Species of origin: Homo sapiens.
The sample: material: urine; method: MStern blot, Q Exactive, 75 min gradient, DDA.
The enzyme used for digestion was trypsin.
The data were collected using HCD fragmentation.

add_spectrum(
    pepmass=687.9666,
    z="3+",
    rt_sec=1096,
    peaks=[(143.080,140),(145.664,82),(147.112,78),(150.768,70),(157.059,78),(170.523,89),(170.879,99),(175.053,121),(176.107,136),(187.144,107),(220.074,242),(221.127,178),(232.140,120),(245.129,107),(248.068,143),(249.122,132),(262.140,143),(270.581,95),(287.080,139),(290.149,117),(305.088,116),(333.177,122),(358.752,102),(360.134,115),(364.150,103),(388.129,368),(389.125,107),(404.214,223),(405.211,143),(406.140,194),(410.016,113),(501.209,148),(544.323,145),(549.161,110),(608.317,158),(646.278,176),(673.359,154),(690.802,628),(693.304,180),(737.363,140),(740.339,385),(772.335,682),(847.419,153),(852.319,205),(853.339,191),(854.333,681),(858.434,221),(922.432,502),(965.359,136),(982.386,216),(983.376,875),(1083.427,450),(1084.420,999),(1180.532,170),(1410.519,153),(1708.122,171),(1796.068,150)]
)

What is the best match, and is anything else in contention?
C[Carbamidomethyl]SGTIYAEEEGQETM[Oxidation]KGR
Chance of being right: 99%
Also possible: none

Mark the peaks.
{"y2": 232.140, "y5": 608.317, "y6": 737.363, "y8": 922.432, "y10": 1180.532, "y12++": 690.802, "y13++": 772.335, "b2": 248.068, "b3": 305.088, "b4": 406.140, "y6-CH4SO": 673.359, "y7-H2O": 847.419, "y8-CH4SO": 858.434, "y11-H2O++": 646.278, "y13-CH4SO++": 740.339, "b3-H2O": 287.080, "b4-H2O": 388.129, "b5-H2O": 501.209, "a2": 220.074, "int YAE": 364.150}

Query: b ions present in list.
b2, b3 and b4.

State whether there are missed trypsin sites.
1 (after K16).